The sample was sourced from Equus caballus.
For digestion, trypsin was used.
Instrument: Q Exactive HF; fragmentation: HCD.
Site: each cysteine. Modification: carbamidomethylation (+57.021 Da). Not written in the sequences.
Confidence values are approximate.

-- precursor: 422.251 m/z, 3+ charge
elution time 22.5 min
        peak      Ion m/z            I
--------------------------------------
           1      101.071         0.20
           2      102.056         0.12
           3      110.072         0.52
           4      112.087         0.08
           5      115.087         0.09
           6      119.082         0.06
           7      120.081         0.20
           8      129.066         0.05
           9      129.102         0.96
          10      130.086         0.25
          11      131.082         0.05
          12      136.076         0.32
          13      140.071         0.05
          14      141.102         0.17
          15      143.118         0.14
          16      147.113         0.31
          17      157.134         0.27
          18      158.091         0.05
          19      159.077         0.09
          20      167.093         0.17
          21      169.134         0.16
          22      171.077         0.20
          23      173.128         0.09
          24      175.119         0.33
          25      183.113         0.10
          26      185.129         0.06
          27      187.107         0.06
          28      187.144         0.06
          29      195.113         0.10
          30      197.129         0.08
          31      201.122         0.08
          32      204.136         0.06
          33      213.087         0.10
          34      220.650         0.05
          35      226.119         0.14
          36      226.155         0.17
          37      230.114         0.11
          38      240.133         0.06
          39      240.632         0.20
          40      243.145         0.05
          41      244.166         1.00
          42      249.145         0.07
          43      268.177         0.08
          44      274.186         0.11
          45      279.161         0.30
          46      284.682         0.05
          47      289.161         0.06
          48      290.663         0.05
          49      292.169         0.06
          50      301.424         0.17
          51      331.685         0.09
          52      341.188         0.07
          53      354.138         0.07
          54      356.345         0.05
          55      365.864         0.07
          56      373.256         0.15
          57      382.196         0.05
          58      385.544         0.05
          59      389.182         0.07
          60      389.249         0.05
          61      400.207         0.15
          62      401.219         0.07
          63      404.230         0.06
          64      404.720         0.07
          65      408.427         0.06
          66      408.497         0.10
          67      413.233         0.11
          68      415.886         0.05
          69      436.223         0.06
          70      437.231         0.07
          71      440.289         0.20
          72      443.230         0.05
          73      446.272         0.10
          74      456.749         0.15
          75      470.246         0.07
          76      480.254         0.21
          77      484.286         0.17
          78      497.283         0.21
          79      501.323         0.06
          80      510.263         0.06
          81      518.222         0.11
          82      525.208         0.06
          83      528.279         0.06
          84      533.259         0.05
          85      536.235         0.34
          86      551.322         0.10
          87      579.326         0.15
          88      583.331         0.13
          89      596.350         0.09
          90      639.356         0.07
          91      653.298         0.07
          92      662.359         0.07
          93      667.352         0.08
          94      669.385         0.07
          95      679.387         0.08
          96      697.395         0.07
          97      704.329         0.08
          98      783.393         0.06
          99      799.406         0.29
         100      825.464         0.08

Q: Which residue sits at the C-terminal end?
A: Lysine, i.e. K.

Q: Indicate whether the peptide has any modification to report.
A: No, none.

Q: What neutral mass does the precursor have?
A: The neutral mass is 1263.731 Da, from (m/z − 1.00728) × 3.

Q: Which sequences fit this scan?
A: KRPDVTQPVPK
Probability correct: 99%

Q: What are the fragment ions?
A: 244.17 [y(2)], 129.10 [y(1)-H2O], 147.11 [y(1)], 130.09 [y(1)-NH3], 497.28 [b(4)], 480.25 [b(4)-NH3], 440.29 [y(4)], 240.63 [b(4)-NH3 2+], 101.07 [imm Q], 226.16 [y(2)-H2O], 579.33 [b(5)-NH3], 413.23 [b(7) 2+], 551.32 [y(5)-NH3], 596.35 [b(5)], 112.09 [imm R-NH3], 679.39 [b(6)-H2O], 268.18 [b(2)-NH3], 825.46 [b(7)], 697.40 [b(6)], 249.15 [b(4) 2+], 669.39 [y(6)], 404.72 [b(7)-NH3 2+], 404.23 [b(7)-H2O 2+], 220.65 [y(4) 2+], 284.68 [y(5) 2+]

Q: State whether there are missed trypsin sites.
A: n = 1; after K1.

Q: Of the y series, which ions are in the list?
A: y1, y2, y4, y5 and y6.

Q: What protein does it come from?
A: Inhibin beta A chain (INHBA, P55102), residues 70 to 80.